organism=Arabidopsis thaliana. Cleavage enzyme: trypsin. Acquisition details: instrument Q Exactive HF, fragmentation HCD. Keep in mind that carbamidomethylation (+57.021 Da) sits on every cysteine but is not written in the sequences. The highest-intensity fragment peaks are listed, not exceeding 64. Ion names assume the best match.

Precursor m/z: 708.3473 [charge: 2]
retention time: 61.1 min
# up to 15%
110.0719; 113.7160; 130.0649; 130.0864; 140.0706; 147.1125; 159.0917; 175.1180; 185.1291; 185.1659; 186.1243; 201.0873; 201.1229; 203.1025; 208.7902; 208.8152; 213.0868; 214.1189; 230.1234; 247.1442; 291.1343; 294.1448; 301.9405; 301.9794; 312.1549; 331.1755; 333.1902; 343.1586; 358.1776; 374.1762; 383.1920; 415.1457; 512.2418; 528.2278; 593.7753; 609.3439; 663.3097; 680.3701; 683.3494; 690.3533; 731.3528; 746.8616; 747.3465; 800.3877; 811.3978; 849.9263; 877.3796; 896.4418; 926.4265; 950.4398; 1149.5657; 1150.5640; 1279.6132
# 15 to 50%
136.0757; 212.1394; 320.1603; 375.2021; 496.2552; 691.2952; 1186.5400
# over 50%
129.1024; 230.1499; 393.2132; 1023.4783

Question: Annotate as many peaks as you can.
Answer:
- y1, 147.1125
- y2, 333.1902
- y3, 496.2552
- y4, 609.3439
- y6, 811.3978
- y7, 926.4265
- y8, 1023.4783
- y8++, 512.2418
- y9, 1186.5400
- y9++, 593.7753
- b2, 230.1499
- b3, 393.2132
- y1-H2O, 129.1024
- y1-NH3, 130.0864
- b2-H2O, 212.1394
- b3-H2O, 375.2021
- b5-H2O++, 294.1448
- int. PD, 213.0868
- int. PDSD, 415.1457
- int. PDSDI, 528.2278
- int. PDSDIY, 691.2952
- immonium Y, 136.0757
- immonium W, 159.0917

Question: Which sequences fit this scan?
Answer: TKYPDSDIYWK
ID confidence: 99%

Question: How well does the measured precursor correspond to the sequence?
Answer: +2.2 ppm, based on a calculated m/z of 708.3457.

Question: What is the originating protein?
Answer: Sucrose synthase 4 (SUS4, Q9LXL5), residues 443 to 453; number of other genes with the same peptide: 11.